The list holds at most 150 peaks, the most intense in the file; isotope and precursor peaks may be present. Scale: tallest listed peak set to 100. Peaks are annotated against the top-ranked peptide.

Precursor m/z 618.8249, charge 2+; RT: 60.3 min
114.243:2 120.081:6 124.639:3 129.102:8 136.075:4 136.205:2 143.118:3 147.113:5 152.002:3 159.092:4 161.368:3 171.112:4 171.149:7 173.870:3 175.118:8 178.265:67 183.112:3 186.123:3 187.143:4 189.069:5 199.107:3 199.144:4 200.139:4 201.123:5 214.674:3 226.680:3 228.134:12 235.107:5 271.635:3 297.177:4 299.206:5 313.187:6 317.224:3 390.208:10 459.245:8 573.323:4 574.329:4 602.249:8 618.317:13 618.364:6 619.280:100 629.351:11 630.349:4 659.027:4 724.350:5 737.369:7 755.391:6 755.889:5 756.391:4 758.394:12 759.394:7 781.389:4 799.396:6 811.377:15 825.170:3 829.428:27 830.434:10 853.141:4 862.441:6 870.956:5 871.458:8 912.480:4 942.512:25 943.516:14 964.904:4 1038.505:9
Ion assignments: y1 = 175.118, y6 = 724.350, y7 = 811.377, y9 = 1038.505, b2 = 199.144, b3 = 313.187, a2 = 171.149
Hits:
  VVNISSMMSLR | 0.90
Modifications: none | Chemical formula: C51H93N15O16S2 | Error: -1.1 ppm | Bonds covered: 5 of 10 | From protein: Carbonyl reductase [NADPH] 1 (CBR1, A0A8I5MZG4) | Position in protein: 268-278 | Residues the ladder does not order: S6-L10
Probable co-eluting peptide: IGGVQQDTILAEGLHFR (3+, m/z 618.67): b2 = 171.112, b3 = 228.134, y3 = 459.245, y5 = 629.351, y6 = 758.394, b8 = 799.396, y7 = 829.428, b9 = 912.480, y8 = 942.512

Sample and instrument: The sample: organism: Papio (baboon). Peptides were produced with trypsin as the protease. Instrument = Orbitrap Fusion Lumos; fragmentation = HCD.